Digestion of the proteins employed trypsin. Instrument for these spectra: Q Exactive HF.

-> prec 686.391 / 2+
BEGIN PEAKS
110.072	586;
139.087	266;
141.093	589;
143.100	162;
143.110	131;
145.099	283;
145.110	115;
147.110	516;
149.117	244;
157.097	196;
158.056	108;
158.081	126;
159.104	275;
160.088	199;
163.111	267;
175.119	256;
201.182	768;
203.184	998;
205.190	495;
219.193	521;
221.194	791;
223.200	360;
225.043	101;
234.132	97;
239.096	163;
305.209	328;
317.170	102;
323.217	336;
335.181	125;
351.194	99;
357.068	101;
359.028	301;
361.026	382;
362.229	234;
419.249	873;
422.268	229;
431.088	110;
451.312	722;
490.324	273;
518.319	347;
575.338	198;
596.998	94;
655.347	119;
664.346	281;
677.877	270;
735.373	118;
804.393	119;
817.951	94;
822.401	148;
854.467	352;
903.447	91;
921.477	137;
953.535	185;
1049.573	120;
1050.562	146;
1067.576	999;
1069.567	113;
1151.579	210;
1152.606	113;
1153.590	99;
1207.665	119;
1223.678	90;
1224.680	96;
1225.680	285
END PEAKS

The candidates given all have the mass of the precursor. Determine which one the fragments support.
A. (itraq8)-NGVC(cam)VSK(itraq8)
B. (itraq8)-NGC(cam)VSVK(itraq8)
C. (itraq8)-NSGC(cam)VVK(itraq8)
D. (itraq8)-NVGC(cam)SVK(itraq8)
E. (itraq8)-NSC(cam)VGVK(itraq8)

Select D ((itraq8)-NVGC(cam)SVK(itraq8)). Matches (b and y ions) = 6 for A, 6 for B, 5 for C, 9 for D and 5 for E.

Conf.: firm
Labelled peaks:
419.249 b1
451.312 y1
854.467 y5
518.319 b2
305.209 whole tag
490.324 a2
677.877 precursor-NH3^2+
575.338 b3
953.535 y6
822.401 b5
921.477 b6
804.393 b5-H2O
735.373 b4
903.447 b6-H2O